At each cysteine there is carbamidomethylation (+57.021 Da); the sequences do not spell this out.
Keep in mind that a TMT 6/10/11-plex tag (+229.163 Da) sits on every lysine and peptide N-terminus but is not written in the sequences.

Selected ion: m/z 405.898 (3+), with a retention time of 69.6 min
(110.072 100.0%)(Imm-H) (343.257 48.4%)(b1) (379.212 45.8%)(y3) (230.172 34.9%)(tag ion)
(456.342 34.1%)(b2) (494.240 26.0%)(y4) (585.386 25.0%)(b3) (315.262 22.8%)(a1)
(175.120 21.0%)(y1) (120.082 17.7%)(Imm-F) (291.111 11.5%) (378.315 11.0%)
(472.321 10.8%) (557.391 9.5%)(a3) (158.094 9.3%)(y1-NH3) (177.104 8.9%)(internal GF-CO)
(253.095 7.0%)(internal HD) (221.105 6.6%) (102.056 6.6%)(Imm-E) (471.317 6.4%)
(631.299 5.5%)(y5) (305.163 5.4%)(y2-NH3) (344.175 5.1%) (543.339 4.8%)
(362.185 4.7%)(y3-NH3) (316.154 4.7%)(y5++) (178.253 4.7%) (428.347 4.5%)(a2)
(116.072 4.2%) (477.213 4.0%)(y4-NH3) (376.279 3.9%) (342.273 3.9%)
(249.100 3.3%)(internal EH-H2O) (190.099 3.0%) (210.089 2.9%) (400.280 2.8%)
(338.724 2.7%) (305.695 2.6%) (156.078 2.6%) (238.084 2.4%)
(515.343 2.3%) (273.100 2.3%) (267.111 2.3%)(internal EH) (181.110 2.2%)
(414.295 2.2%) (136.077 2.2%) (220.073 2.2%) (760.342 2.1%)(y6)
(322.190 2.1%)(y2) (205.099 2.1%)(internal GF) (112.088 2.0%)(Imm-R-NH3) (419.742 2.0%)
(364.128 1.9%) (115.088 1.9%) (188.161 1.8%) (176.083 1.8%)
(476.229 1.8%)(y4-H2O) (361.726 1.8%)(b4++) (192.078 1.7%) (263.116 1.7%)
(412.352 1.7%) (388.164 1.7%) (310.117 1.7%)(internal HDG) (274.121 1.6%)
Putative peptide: ILEHDGFR - near certain
Modified residues: only the fixed ones
Calculated mass: 1214.6611 Da
Share of listed intensity explained: 79%
Protein match: NADH dehydrogenase (Ubiquinone) 30 kDa subunit (Dhaf_4284, B8FUL9)
Species: Desulfitobacterium hafniense
Measured neutral mass: 1214.672 Da

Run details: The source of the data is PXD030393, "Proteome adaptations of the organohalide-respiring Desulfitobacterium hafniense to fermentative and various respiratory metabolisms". The sample material stems from Desulfitobacterium hafniense DCB-2. Digestion of the proteins employed trypsin. Spectra were acquired by HCD fragmentation; the instrument was Orbitrap Fusion Lumos.